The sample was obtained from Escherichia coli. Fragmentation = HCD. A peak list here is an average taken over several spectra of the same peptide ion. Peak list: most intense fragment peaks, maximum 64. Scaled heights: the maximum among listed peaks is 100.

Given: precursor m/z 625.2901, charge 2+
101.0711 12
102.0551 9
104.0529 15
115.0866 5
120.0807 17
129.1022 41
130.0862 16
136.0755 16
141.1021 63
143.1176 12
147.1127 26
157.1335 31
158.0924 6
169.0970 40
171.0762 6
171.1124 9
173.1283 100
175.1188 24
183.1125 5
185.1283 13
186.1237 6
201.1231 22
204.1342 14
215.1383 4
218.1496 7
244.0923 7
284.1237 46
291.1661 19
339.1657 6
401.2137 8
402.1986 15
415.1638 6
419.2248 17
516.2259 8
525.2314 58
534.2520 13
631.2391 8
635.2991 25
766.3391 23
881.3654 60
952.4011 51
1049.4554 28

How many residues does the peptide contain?
Peptide length = 12 residues.

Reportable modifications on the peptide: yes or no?
No, nothing to report.

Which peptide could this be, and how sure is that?
1. SLPADMTDQSGK (confident)

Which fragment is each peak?
101.0711,Imm-Q
104.0529,Imm-M
129.1022,y1-H2O
130.0862,y1-NH3
141.1021,int. PA-CO
147.1127,y1
169.0970,int. PA
173.1283,a2
183.1125,b2-H2O
186.1237,y2-H2O
201.1231,b2
204.1342,y2
244.0923,int. DQ
284.1237,int. PAD
291.1661,y3
401.2137,y4-H2O
402.1986,y4-NH3
415.1638,int. PADM
419.2248,y4
525.2314,y10++
534.2520,y5
631.2391,int. PADMTD
635.2991,y6
766.3391,y7
881.3654,y8
952.4011,y9
1049.4554,y10